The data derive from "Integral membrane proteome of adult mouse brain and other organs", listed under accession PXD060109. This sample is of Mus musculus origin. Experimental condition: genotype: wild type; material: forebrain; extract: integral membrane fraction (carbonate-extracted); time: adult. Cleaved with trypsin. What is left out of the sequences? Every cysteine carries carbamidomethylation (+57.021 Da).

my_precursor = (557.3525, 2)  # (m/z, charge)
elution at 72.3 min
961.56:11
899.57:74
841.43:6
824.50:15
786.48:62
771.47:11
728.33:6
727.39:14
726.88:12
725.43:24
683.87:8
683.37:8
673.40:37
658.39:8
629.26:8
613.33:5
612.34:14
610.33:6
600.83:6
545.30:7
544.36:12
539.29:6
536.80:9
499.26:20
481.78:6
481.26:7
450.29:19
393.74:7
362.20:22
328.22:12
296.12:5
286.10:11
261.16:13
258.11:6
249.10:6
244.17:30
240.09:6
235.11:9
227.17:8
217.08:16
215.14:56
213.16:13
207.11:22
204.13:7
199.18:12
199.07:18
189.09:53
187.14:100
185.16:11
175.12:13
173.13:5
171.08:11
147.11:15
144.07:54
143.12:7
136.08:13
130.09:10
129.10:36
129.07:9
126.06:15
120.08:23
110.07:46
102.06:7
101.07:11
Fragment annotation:
ion	m/z
y1 +K	147.11
y4 +QLR	544.36
y5 +E	673.40
y6 +L	786.48
y6^2	393.74
y7 +I	899.57
y7^2	450.29
b2 +TI	215.14
b3 +I	328.22
y1-18	129.10
y1-17	130.09
a2	187.14
immonium Q	101.07
immonium E	102.06
Best hit: TIILEQLRK, probability 0.99
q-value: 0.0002
Species: Mus musculus
Observed mass: 1112.690 Da
Order taken from the database: T1-I2, Q6-R8